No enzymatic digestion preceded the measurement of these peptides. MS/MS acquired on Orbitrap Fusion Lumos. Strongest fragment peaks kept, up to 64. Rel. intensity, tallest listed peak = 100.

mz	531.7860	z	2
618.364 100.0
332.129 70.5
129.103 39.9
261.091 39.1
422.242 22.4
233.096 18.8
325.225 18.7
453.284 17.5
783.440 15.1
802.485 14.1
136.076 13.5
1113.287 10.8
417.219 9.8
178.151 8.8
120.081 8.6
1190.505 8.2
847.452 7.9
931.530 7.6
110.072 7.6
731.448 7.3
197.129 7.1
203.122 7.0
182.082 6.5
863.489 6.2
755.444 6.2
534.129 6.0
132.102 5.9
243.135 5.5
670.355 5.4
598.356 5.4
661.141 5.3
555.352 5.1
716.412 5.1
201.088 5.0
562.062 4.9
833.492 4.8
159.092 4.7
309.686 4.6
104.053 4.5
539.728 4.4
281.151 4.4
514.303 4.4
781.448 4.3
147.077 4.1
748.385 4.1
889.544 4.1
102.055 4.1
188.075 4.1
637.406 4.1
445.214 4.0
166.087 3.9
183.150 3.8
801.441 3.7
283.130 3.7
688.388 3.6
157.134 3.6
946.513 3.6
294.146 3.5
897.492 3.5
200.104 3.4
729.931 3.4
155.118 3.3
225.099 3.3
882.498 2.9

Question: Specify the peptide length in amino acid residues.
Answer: The peptide has 9 residues.

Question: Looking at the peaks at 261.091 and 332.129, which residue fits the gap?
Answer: Measured gap 71.038 versus residue mass 71.037: a match to alanine (A).

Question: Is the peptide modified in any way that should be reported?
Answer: Negative.

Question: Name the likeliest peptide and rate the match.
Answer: MEAIPVKQF (confidence 0.99)

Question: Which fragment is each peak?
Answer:
102.055,imm E
104.053,imm M
120.081,imm F
166.087,y1
197.129,int(PV)
201.088,int(EA)
233.096,a2
261.091,b2
294.146,y2
309.686,y5^2+
325.225,int(PVK)
332.129,b3
417.219,a4
422.242,y3
445.214,b4
453.284,int(PVKQ)
618.364,y5
731.448,y6
802.485,y7
897.492,b8
931.530,y8

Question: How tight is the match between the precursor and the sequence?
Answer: A theoretical m/z of 531.7863 puts the error at -0.5 ppm.

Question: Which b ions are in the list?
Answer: b2, b3, b4 and b8.